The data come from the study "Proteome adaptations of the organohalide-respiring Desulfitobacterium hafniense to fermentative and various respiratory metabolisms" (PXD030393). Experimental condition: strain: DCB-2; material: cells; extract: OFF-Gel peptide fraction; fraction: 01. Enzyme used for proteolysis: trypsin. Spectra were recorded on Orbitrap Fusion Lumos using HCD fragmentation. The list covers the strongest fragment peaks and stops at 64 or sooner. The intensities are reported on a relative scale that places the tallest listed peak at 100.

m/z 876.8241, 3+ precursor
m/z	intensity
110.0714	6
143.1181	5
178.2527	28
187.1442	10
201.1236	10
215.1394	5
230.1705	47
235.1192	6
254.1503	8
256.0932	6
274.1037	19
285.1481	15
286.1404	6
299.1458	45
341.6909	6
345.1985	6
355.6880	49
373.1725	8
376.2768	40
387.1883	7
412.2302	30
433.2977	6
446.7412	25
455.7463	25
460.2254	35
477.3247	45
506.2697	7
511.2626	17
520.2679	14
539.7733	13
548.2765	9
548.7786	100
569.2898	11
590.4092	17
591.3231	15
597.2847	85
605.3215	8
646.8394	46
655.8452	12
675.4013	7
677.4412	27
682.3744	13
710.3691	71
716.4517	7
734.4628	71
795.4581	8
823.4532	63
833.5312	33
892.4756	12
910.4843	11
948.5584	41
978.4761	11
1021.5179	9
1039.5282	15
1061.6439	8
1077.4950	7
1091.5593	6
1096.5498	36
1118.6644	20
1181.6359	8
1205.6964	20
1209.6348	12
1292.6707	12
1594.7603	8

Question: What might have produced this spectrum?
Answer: (+229.16)-DDHLLSEGITISGIDVGSLTK(+229.16) [99%]

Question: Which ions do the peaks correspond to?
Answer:
y1	376.2768
y2	477.3247
y3	590.4092
y4	677.4412
y5	734.4628
y6	833.5312
y7	948.5584
y8	1061.6439
y9	1118.6644
y10	1205.6964
b1	345.1985
b2	460.2254
b3	597.2847
b3^2	299.1458
b4	710.3691
b4^2	355.6880
b5	823.4532
b5^2	412.2302
b6	910.4843
b6^2	455.7463
b7	1039.5282
b7^2	520.2679
b8	1096.5498
b8^2	548.7786
b9	1209.6348
b9^2	605.3215
b10^2	655.8452
y5-18	716.4517
b6-18	892.4756
b6-18^2	446.7412
b7-18	1021.5179
b7-18^2	511.2626
b8-18^2	539.7733
b10-18	1292.6707
b10-18^2	646.8394
a3	569.2898
a4	682.3744
a5	795.4581
a9	1181.6359
int. IT-28	187.1442
int. LS	201.1236
int. IT	215.1394
int. SEG-18	256.0932
int. SEG	274.1037
int. GID	286.1404
int. SGID	373.1725
int. LSEG	387.1883
imm(H)	110.0714
intact tag	230.1705

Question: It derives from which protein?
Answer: VanW family protein (Dhaf_4437, B8FVP0), residues 32 to 52.